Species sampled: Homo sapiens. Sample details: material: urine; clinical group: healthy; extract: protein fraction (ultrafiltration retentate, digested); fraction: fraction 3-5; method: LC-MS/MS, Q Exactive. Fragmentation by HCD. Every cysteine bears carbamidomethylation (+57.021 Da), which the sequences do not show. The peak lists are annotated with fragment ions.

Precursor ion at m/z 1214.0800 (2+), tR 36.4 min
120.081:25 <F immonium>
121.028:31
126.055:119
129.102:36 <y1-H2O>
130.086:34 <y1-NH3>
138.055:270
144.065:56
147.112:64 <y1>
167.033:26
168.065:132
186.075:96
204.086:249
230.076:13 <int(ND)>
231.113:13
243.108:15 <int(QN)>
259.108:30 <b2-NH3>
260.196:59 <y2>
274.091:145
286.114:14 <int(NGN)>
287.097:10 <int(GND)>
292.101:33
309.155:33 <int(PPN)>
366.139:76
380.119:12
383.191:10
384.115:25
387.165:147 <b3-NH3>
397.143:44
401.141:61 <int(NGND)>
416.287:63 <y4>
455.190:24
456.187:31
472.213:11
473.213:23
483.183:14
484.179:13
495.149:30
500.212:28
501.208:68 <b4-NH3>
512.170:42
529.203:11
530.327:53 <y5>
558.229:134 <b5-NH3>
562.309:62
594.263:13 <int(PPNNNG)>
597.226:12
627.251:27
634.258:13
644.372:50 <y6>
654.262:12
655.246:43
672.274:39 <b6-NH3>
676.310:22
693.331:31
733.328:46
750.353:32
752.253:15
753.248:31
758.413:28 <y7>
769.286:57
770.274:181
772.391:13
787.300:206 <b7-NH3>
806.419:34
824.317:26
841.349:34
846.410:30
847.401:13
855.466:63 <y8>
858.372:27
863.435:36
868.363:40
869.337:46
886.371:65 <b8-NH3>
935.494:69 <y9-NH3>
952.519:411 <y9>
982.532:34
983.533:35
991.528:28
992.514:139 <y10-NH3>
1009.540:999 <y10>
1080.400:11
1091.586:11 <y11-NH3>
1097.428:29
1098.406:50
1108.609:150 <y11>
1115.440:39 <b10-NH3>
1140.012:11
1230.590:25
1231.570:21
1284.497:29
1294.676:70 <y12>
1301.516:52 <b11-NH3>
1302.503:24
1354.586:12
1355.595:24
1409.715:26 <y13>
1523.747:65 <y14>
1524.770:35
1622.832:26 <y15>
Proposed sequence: QFQNGNDVNDWVGPPNNNGVIK with an M+1 precursor, fairly confident
Mods: none; Elemental formula: C105H156N32O35; Backbone bonds with an ion: 14 of 21; Observed mass: 2426.145 Da (M+1 peak)